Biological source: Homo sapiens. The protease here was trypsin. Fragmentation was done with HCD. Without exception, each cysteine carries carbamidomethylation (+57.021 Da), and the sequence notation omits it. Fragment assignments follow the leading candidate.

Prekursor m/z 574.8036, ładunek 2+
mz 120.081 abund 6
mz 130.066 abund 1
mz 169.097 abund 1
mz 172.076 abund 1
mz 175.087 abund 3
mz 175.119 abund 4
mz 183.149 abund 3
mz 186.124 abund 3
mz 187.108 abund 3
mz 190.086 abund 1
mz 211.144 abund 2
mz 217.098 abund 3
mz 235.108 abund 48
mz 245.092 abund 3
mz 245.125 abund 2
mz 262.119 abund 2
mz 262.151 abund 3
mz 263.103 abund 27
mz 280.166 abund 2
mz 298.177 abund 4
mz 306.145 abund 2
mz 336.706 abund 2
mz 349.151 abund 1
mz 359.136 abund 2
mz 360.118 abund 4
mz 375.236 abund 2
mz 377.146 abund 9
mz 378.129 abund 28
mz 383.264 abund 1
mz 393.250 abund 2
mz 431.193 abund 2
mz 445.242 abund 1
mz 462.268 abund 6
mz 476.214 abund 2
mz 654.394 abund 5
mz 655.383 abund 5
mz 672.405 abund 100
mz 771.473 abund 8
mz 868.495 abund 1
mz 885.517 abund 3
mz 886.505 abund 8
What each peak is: {"175.119": "y1", "262.151": "y2", "375.236": "y3", "462.268": "y4", "672.405": "y6", "336.706": "y6++", "771.473": "y7", "885.517": "y8", "263.103": "b2", "377.146": "b3", "476.214": "b4", "245.125": "y2-NH3", "445.242": "y4-NH3", "654.394": "y6-H2O", "655.383": "y6-NH3", "868.495": "y8-NH3", "245.092": "b2-H2O", "359.136": "b3-H2O", "360.118": "b3-NH3", "235.108": "a2", "349.151": "a3", "183.149": "int. PL-CO", "211.144": "int. PL", "262.119": "int. FN", "280.166": "int. PLS-H2O", "298.177": "int. PLS", "120.081": "immonium F"}
Top candidate: DFNVPLSISR isolated at M+1
Match probability: 60%
Next best: DFN(+0.98)VPLSISR 30%
Deamidation and a 13C precursor both add about 1 Da.
Protein match: PDZ and LIM domain protein 7 (PDLIM7, Q9NR12); Taxon: Homo sapiens; Measured neutral mass: 1147.593 Da (M+1 peak)